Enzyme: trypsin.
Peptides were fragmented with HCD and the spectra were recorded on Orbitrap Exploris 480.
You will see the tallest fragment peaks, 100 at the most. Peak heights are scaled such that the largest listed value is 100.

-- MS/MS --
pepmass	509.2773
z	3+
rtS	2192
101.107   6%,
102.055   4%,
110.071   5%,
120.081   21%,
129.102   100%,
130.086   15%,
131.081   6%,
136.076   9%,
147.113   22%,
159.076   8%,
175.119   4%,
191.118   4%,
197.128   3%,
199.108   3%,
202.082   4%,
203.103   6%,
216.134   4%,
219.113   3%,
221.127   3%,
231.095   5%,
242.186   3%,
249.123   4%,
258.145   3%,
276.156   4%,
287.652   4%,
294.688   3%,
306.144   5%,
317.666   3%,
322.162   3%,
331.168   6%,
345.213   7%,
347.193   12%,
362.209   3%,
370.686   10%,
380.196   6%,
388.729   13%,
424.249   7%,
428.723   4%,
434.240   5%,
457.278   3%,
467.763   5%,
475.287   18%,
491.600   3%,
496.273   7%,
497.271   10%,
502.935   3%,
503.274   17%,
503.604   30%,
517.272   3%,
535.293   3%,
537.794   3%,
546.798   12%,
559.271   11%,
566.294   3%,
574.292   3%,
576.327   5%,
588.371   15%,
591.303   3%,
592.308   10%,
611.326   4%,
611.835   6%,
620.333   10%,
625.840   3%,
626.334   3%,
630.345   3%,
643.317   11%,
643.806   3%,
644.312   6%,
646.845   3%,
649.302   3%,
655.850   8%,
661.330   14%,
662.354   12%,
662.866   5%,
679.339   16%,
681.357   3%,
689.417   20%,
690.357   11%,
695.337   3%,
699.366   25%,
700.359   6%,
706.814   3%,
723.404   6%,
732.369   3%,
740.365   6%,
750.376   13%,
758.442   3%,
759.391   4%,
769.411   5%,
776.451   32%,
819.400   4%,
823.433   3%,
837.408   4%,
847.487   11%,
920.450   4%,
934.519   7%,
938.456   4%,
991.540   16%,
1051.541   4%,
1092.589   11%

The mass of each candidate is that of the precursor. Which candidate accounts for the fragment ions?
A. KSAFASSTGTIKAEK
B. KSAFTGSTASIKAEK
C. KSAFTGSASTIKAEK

C, that is, KSAFTGSASTIKAEK.

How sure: very high
Peak annotations: 101.11 = a_1, 102.06 = imm E, 120.08 = imm F, 129.10 = y_1-H2O, 130.09 = y_1-NH3, 131.08 = internal-SA-CO, 147.11 = y_1, 159.08 = internal-SA, 191.12 = internal-AF-CO, 199.11 = b_2-NH3, 216.13 = b_2, 219.11 = internal-AF, 221.13 = internal-FT-CO, 242.19 = internal-IK, 249.12 = internal-FT, 258.15 = y_2-H2O, 276.16 = y_2, 287.65 = b_6-H2O^2, 294.69 = y_5^2, 306.14 = internal-SAF, 331.17 = b_7-H2O^2, 345.21 = y_6^2, 347.19 = y_3, 388.73 = y_7^2, 424.25 = y_8^2, 434.24 = b_4, 457.28 = y_4-H2O, 467.76 = y_9^2, 475.29 = y_4, 496.27 = y_10^2, 503.27 = parent-H2O^3, 503.60 = parent-NH3^3, 517.27 = b_5-H2O, 537.79 = y_11-H2O^2, 546.80 = y_11^2, 574.29 = b_6-H2O, 588.37 = y_5, 592.31 = b_6, 611.33 = y_12-H2O^2, 620.33 = y_12^2, 625.84 = b_13^2, 646.85 = y_13-H2O^2, 655.85 = y_13^2, 661.33 = b_7-H2O, 679.34 = b_7, 681.36 = b_14-H2O^2, 689.42 = y_6, 690.36 = b_14^2, 699.37 = y_14^2, 732.37 = b_8-H2O, 750.38 = b_8, 758.44 = y_7-H2O, 776.45 = y_7, 819.40 = b_9-H2O, 837.41 = b_9, 847.49 = y_8, 920.45 = b_10-H2O, 934.52 = y_9, 938.46 = b_10, 991.54 = y_10, 1051.54 = b_11, 1092.59 = y_11
Likely interfering peptide: KGPNHGPAPIPEEGK/3 at m/z 509.94, with 559.27 = y_5, 591.30 = b_6, 759.39 = b_8, 769.41 = y_7